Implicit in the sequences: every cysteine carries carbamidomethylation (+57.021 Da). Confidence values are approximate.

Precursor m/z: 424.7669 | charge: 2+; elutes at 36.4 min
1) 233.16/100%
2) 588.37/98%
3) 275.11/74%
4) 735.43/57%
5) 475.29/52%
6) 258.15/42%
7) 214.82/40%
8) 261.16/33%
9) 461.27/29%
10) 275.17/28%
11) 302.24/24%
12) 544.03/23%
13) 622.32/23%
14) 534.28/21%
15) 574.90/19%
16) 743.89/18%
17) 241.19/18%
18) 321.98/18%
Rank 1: FLLSLQK, 75% / none of these, 25%
Interpreted peaks: y(2) 275.17, y(4) 475.29, y(5) 588.37, b(2) 261.16, b(4) 461.27, y(2)-NH3 258.15, a(2) 233.16

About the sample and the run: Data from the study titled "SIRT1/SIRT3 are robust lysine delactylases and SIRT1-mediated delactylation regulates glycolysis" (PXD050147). The analysed material came from Homo sapiens. The sample: strain: HepG2; material: cells; health: hepatoblastoma; genotype: SIRT1 knockout; extract: lysine lactylation peptide enrichment (pan anti-Kla). The proteins underwent trypsin digestion. The peptide ions were fragmented by HCD; the mass spectrometer was Q Exactive HF.